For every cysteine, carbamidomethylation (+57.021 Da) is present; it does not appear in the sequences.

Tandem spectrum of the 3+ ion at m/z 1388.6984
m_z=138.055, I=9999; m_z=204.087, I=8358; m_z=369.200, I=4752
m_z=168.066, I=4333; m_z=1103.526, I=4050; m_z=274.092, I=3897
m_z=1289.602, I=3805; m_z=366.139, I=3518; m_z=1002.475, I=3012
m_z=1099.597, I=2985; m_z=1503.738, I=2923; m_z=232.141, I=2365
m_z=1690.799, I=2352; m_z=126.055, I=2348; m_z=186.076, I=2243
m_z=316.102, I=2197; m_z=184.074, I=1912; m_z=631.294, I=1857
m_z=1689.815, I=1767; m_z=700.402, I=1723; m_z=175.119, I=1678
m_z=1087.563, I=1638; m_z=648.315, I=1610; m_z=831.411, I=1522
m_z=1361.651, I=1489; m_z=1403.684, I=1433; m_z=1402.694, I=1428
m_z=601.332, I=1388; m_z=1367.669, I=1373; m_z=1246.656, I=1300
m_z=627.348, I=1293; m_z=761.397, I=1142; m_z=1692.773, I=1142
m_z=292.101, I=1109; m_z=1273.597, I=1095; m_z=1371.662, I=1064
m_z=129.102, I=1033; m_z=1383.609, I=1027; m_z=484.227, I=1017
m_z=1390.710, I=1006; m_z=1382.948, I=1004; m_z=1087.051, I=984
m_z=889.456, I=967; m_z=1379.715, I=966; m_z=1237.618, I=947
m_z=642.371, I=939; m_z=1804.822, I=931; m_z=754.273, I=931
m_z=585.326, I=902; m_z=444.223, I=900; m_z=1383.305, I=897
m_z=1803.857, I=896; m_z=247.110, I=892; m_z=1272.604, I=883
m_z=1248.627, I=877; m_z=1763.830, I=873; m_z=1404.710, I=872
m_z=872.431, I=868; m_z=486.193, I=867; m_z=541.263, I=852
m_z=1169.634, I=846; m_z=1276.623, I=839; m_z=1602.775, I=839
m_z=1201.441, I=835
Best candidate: QVTNLAPFAQVVVYTVMPSGEAVADSQDFPIQLCLNNK
Match probability: 60%
Other possibilities: something else 40%
Observed mass: 4163.073 Da
Peak identities:
y5: 648.315
y6: 761.397
y7: 889.456
y9: 1099.597
y10: 1246.656
y20++: 1103.526
b6: 627.348
b11: 1169.634
y1-H2O: 129.102
y5-NH3: 631.294
y7-NH3: 872.431

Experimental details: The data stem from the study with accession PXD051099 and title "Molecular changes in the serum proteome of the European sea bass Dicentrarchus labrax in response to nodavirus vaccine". The sample analysed here came from Dicentrarchus labrax. The sample: material: blood serum. Digestion protease: trypsin. Instrument used: Orbitrap Exploris 480.